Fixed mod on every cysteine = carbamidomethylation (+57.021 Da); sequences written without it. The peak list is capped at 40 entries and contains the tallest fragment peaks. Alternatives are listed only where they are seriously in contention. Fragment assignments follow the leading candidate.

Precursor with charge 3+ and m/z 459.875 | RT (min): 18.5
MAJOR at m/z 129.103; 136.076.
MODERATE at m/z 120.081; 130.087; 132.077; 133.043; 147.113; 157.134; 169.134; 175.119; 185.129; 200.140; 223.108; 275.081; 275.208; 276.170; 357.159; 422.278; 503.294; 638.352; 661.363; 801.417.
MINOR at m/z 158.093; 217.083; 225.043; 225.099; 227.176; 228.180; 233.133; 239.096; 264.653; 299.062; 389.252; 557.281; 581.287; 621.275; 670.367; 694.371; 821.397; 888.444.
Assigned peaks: 147.11 y1 +K | 275.21 y2 +K | 422.28 y3 +F | 638.35 y5 +SE | 801.42 y6 +Y | 888.44 y7 +S | 275.08 b2 +NC | 129.10 y1-H2O | 130.09 y1-NH3 | 120.08 imm(F) | 133.04 imm(C(cam)) | 136.08 imm(Y)
Rank 1: NCNTSYSEFKK - confident, 99%
Mods: only the fixed ones
Elemental formula: C58H88N16O21S
Backbone bonds with an ion: 7 of 10
Neutral mass: 1376.603 Da

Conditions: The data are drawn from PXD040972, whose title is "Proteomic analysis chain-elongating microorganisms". Sample conditions: organism: Clostridium kluyveri-dominated enrichment culture; material: cell pellet; medium: mineral medium. Protease: trypsin. These are HCD spectra acquired on Q Exactive.